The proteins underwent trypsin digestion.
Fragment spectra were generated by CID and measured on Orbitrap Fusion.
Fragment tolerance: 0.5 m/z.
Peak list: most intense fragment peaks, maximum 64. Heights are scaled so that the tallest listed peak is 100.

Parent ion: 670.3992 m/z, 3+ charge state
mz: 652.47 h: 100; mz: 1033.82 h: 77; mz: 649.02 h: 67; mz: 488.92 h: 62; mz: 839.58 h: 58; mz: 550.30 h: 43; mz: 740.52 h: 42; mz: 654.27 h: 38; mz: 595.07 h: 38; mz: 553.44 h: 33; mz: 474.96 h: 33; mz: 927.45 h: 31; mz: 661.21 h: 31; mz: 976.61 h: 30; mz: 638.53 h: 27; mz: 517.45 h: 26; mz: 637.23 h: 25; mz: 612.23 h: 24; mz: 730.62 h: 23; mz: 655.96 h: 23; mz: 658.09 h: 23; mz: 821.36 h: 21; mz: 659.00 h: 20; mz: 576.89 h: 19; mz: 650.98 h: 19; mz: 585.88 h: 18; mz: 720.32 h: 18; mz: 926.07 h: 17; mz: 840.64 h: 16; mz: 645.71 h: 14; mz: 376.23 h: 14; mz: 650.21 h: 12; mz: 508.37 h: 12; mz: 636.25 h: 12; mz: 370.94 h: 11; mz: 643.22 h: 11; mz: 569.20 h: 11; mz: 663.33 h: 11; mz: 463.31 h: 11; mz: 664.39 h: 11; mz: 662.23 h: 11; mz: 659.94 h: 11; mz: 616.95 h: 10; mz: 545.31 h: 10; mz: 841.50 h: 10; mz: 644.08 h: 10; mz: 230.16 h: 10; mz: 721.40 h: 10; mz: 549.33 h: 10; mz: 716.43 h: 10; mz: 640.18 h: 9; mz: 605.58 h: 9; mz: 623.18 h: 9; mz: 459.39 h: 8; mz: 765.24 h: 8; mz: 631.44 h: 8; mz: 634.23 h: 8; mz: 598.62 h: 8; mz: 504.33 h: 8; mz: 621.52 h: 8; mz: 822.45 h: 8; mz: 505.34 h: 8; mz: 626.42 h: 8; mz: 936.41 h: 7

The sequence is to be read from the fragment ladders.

Taking the precursor at m/z 670.3992 with its charge of 3+, we get a neutral mass of 2008.176 Da.

y ladder, read from the C-terminal end, beginning with water plus a proton (19.018):
y1 376.23: +357.21 = K(+229.16)
y2 463.31: +87.08 = S
y3 550.30: +86.99 = S
y4 663.33: +113.03 = L/I
y5 720.32: +56.99 = G
y6 821.36: +101.04 = T
y7 936.41: +115.05 = D
Last y -> MH+ (whole peptide): 1072.77 = a gap of unknown composition

b-ion series, N-terminus onward, starting at 1.007 (a proton):
b 740.52: +739.51 = a gap of unknown composition
b 839.58: +99.06 = V
b 976.61: +137.03 = H

Between the cleavages of b 976.61 and y 936.41, by the precursor mass: 97.17 = P

Reading, N- to C-terminus: [739.51]VHPDTGLSSK(+229.16) (unresolved stretches are given as masses). Leu and Ile weigh the same, so both are written L.

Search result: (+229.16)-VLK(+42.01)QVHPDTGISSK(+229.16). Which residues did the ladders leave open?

739.51 Da is (+229.16)-VLK(+42.01)Q, whose residues add up to 739.480.
Its calculated mass is 2008.172 Da, and the precursor gives 2008.176.

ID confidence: 0.99
What each peak is:
- 376.23: y1
- 463.31: y2
- 550.30: y3
- 663.33: y4
- 720.32: y5
- 821.36: y6
- 936.41: y7
- 517.45: y8++
- 740.52: b4
- 370.94: b4++
- 839.58: b5
- 976.61: b6
- 488.92: b6++
- 595.07: b8++
- 645.71: b9++
- 730.62: b11++
- 626.42: y10-H2O++
- 585.88: y9++ or b8-H2O++
- 721.40: y5 iso1
- 840.64: b5 iso1